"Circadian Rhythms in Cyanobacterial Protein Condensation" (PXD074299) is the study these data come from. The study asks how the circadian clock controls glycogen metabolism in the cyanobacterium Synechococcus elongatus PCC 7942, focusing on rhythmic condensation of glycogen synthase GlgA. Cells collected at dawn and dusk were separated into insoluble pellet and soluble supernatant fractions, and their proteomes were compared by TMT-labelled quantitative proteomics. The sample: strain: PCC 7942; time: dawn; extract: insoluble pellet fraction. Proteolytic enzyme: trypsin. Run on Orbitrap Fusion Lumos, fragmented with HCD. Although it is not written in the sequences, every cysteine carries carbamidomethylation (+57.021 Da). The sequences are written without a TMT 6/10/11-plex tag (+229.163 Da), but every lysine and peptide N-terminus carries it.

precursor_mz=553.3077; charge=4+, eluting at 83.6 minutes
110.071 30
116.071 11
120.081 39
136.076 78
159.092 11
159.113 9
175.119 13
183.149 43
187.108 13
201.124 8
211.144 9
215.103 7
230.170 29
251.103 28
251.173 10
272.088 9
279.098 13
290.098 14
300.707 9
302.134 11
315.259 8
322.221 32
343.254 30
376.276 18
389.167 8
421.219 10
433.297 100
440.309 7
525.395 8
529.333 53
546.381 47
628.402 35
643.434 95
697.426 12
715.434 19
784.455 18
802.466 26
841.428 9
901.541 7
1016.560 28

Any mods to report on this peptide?
The answer is no.

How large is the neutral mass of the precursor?
M = (m/z − 1.00728) × 4 = 2209.202 Da.

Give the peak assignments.
y1 376.276, y2 433.297, y3 546.381, y4 643.434, y4 2+ 322.221, b1 343.254, b2 529.333, b3 628.402, b4 715.434, b5 802.466, b6 901.541, b7 1016.560, b4-H2O 697.426, b5-H2O 784.455, a1 315.259, int. VS-CO 159.113, int. PI-CO 183.149, int. VS 187.108, int. PI 211.144, int. VD 215.103, int. YS 251.103, int. SSD-H2O 272.088, int. DY 279.098, int. SSD 290.098, int. SVD 302.134, int. SSVD 389.167, imm Y 136.076, imm W 159.092, cleaved tag 230.170

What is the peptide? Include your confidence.
LWVSSVDYSSDVPIGK
Posterior probability: 0.99

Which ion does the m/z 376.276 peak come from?
m/z 376.276 is assigned as y1, that is, the last residue (K), charge 1+.